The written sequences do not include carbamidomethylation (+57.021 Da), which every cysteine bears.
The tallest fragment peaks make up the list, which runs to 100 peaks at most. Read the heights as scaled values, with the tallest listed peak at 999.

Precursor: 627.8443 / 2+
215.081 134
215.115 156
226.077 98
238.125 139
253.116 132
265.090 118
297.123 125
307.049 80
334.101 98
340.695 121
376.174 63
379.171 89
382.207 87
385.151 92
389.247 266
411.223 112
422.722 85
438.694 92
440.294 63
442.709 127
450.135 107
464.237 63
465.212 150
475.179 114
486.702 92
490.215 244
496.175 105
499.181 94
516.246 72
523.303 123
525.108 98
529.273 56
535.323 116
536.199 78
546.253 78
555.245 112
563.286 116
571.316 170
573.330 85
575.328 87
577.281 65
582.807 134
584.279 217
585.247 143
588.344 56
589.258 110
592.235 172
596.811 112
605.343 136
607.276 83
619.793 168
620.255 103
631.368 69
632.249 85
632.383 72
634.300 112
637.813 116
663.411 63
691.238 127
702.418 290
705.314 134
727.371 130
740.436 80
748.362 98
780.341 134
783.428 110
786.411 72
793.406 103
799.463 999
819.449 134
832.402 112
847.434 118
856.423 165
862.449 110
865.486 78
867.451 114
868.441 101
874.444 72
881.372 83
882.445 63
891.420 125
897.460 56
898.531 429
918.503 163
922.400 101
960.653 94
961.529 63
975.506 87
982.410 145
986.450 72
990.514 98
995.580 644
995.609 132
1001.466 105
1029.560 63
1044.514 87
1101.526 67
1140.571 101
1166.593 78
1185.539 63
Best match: CVPVPALELTR (confident)
Mods: only the fixed ones
Elemental formula: C55H95N15O16S
Calculated monoisotopic mass: 1253.6802 Da
Precursor mass error: -4.9 ppm
Explained intensity: 22%
Cleavages seen: 6 of 10
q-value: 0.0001
Measured neutral mass: 1253.674 Da
Peaks accounted for: 389.247 is y_3 +LTR, 631.368 is y_5 +LE, 702.418 is y_6 +A, 799.463 is y_7 +P, 898.531 is y_8 +V, 995.580 is y_9 +P, 411.223 is internal PALE

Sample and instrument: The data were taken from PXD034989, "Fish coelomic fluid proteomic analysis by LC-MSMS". Protein digestion was performed with trypsin. Tandem mass spectra were obtained on timsTOF Pro.